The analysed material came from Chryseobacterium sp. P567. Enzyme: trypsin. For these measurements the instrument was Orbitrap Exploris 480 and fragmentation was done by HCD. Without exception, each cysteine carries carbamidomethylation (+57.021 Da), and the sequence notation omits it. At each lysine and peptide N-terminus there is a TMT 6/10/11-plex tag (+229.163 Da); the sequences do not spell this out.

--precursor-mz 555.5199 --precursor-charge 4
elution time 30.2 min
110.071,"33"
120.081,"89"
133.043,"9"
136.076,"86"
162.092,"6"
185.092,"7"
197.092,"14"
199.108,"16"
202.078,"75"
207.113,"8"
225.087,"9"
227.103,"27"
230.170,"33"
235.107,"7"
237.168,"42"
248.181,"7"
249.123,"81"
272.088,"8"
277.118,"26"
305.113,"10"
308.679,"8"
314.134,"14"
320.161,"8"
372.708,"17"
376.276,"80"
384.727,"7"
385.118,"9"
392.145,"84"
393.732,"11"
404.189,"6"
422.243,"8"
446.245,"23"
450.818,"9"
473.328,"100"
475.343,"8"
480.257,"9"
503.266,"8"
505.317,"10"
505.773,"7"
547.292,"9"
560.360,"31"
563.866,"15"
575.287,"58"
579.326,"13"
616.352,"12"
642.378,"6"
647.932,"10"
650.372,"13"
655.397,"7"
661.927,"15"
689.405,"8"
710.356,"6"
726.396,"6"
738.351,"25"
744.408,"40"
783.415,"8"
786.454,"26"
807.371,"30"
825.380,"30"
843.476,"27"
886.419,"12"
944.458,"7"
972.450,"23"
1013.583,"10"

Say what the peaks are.
| m/z | ion |
|---|---|
| 120.081 | Imm-F |
| 133.043 | Imm-C(cam) |
| 136.076 | Imm-Y |
| 185.092 | internal SP |
| 199.108 | internal PE-CO |
| 207.113 | internal SF-CO |
| 227.103 | internal PE |
| 230.170 | whole tag |
| 235.107 | internal SF |
| 237.168 | y2++ |
| 314.134 | internal SPE |
| 376.276 | y1+ |
| 384.727 | y5-H2O++ |
| 393.732 | y5++ |
| 446.245 | b2+ |
| 473.328 | y2+ |
| 547.292 | a3+ |
| 560.360 | y3+ |
| 575.287 | b3+ |
| 689.405 | y4+ |
| 710.356 | a4+ |
| 738.351 | b4+ |
| 786.454 | y5+ |
| 807.371 | b5-H2O+ |
| 825.380 | b5+ |
| 944.458 | a6+ |
| 972.450 | b6+ |

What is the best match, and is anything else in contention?
#1 TDEYSFVDCSPESPK	99%